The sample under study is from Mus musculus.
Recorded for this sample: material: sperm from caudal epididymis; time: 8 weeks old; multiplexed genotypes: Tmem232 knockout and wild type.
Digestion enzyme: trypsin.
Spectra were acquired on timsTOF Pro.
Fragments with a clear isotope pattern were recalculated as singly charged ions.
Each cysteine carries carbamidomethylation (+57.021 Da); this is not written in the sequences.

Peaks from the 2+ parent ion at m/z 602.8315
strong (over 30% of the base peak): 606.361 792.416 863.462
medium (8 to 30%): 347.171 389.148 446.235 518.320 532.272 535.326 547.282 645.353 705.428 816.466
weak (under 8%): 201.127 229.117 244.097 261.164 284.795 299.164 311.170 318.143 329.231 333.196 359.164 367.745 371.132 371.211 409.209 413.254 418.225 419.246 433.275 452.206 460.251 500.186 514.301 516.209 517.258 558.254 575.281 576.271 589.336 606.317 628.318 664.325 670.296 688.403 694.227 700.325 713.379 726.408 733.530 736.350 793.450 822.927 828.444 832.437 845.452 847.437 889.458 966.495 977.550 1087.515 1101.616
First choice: DLIAFLNEAAK [very strong]
Precursor error: -1.2 ppm; Intensity explained: 32%; Backbone bonds with an ion: 6 of 10; Species: Mus musculus; Order taken from the database: D1-L2, E8-K11
Peaks accounted for: y4 = 418.23; y5 +N = 532.27; y6 +L = 645.35; y7 +F = 792.42; y8 +A = 863.46; b2 +DL = 229.12; y6-NH3 = 628.32; y8-H2O = 845.45; a2 = 201.13; int. AFLN = 446.24